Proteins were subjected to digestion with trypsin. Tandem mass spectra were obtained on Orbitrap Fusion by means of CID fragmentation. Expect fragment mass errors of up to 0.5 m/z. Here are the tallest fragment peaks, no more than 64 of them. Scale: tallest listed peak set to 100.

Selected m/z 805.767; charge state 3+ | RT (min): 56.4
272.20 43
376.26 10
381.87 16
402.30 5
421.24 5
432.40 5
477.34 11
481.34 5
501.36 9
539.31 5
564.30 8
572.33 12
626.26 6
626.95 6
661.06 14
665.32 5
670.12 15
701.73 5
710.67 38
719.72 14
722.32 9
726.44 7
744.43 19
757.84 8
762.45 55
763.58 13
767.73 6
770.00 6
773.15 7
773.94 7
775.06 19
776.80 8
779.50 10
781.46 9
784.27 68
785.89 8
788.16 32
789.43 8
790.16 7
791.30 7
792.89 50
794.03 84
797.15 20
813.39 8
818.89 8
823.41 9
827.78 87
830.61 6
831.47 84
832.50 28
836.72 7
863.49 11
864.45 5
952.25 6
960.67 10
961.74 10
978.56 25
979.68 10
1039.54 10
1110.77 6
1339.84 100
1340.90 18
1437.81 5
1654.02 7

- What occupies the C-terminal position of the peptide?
  Residue: lysine (K).

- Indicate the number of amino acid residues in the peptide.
  Peptide length = 18 residues.

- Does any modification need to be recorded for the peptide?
  Yes. Mods: a TMT 6/10/11-plex tag on the N-terminus, carbamidomethylation on C3, acetylation on K4 and a TMT 6/10/11-plex tag on K18.

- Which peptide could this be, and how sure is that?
  [TMT6plex]-IAC[Carbamidomethyl]K[Acetyl]SPPPESVDTPTSTK[TMT6plex]
P(correct): 99%
Lower-ranked matches: none in contention

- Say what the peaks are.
  m/z 376.26: y1
m/z 477.34: y2
m/z 564.30: y3
m/z 665.32: y4
m/z 762.45: y5
m/z 381.87: y5++
m/z 863.49: y6
m/z 432.40: y6++
m/z 978.56: y7
m/z 539.31: y8++
m/z 792.89: y13++
m/z 836.72: y14++
m/z 831.47: b5
m/z 626.26: b9++
m/z 670.12: b10++
m/z 1437.81: b11
m/z 719.72: b11++
m/z 776.80: b12++
m/z 827.78: b13++
m/z 726.44: b4-H2O
m/z 813.39: b5-H2O
m/z 661.06: b10-H2O++
m/z 710.67: b11-H2O++
m/z 744.43: b4 or y12++
m/z 763.58: y5 isotope
m/z 832.50: b5 isotope
m/z 864.45: y6 isotope
m/z 979.68: y7 isotope

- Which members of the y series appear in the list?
  y1, y2, y3, y4, y5, y6, y7, y8, y13 and y14.